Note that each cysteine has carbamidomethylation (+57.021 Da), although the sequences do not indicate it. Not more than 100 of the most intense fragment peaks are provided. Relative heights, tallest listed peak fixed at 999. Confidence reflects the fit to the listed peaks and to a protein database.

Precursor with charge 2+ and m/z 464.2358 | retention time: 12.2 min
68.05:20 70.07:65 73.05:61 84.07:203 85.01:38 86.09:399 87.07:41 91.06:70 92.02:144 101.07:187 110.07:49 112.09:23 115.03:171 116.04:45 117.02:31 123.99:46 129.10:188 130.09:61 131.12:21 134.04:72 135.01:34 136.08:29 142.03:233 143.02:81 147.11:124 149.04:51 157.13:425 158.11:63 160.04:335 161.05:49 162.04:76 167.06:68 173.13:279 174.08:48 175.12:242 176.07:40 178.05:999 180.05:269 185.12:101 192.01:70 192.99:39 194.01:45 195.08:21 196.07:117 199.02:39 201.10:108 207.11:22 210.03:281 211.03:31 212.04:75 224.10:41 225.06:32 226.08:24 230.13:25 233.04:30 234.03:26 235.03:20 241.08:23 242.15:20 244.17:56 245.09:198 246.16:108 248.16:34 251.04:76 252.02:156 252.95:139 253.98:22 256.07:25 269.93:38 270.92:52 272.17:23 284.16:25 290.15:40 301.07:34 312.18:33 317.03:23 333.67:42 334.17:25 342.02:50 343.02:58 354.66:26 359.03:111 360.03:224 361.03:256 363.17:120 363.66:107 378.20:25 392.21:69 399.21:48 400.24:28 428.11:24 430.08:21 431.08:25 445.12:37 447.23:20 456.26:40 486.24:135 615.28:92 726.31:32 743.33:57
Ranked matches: {"ALQESSHR": 0.99}
Formula: C37H62N14O14; Calculated monoisotopic mass: 926.4570 Da; Mass error: +0.1 ppm; Backbone bonds with an ion: 6 of 7; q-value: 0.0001; Residues the ladder does not order: A1-L2
Annotation: 175.12 -> y1, 312.18 -> y2, 399.21 -> y3, 486.24 -> y4, 615.28 -> y5, 743.33 -> y6, 726.31 -> y6-NH3, 363.17 -> y6-H2O(2+), 363.66 -> y6-NH3(2+), 157.13 -> a2, 86.09 -> L/I immonium, 101.07 -> Q immonium, 110.07 -> H immonium, 112.09 -> R-NH3 immonium

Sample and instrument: Derived from Mus musculus. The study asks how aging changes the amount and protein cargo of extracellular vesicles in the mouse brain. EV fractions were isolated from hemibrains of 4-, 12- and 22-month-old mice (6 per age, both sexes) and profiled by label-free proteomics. The sample: strain: C57BL/6J; material: brain extracellular vesicles. The enzyme used for digestion was trypsin. For these measurements the instrument was Q Exactive HF.